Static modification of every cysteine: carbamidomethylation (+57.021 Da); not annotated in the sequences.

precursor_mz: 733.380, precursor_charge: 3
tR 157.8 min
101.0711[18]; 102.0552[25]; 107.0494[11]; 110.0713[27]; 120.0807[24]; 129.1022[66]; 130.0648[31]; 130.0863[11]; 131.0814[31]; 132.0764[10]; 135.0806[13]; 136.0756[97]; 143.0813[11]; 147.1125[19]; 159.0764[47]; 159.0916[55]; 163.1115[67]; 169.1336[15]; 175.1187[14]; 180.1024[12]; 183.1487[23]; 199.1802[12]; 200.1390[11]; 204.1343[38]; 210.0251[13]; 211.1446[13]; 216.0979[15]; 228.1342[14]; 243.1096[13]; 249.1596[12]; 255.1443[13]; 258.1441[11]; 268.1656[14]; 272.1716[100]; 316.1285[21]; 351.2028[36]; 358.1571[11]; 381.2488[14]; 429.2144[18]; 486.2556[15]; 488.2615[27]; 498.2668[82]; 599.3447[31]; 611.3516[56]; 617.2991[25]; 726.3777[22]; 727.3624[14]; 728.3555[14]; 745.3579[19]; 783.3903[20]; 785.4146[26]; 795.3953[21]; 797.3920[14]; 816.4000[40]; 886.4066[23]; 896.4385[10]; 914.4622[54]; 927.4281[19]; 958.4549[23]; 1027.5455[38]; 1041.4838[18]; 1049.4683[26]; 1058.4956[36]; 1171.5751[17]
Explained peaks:
147.1125 → y1 +K
204.1343 → y2 +G
351.2028 → y3 +F
488.2615 → y4 +H
617.2991 → y5 +E
745.3579 → y6 +Q
816.4000 → y7 +A
1058.4956 → y9 +NQ
1171.5751 → y10 +L
258.1441 → b2 +KE
486.2556 → b4 +DL
599.3447 → b5 +I
785.4146 → b6 +W
914.4622 → b7 +E
1027.5455 → b8 +L
129.1022 → y1-H2O
130.0863 → y1-NH3
927.4281 → y8-NH3
1041.4838 → y9-NH3
429.2144 → internal-IWE
101.0711 → immonium Q
102.0552 → immonium E
110.0713 → immonium H
120.0807 → immonium F
159.0916 → immonium W
Call: KEDLIWELLNQAQEHFGK
Assignment confidence: secure, 99%
Mods: none; Chemical formula: C100H152N26O30; Backbone bonds with an ion: 14 of 17; Protein match: Serotransferrin (TF, P02787); Position in protein: 278-295; Taxon: Homo sapiens; Measured neutral mass: 2197.118 Da

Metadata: Sample source (organism): Homo sapiens. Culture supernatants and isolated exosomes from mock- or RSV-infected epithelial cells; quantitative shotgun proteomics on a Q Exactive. Fragmentation was done with HCD.